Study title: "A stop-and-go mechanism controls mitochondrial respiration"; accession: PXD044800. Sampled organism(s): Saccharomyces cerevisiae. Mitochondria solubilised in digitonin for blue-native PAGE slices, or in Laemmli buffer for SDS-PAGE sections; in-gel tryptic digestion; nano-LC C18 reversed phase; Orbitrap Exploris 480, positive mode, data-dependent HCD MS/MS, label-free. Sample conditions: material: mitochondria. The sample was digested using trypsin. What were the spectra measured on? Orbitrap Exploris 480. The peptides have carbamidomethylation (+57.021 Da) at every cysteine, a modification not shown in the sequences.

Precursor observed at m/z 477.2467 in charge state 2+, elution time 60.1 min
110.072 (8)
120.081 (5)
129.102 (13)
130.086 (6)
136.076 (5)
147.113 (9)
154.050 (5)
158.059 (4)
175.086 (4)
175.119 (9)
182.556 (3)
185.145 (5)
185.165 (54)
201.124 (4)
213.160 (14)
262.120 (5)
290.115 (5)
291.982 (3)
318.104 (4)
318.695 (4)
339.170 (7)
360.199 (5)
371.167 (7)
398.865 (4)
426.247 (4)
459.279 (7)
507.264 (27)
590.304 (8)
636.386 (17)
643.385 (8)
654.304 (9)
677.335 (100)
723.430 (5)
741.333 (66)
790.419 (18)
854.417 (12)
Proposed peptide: VLSM(ox)FNAR [confident, 99%]
Modifications: oxidation on M4
Explained intensity: 74%
Measured neutral mass: 952.479 Da
Order not shown by the fragments: N6-A7
Fragment assignments: Imm-F 120.08, y1 175.12, a2 185.17, int LS 201.12, b2 213.16, int FN 262.12, y6-CH4SO++ 339.17, y3 360.20, y6++ 371.17, y4 507.26, y5-CH4SO 590.30, y5 654.30, y6-CH4SO 677.34, y6 741.33, y7-CH4SO 790.42, y7 854.42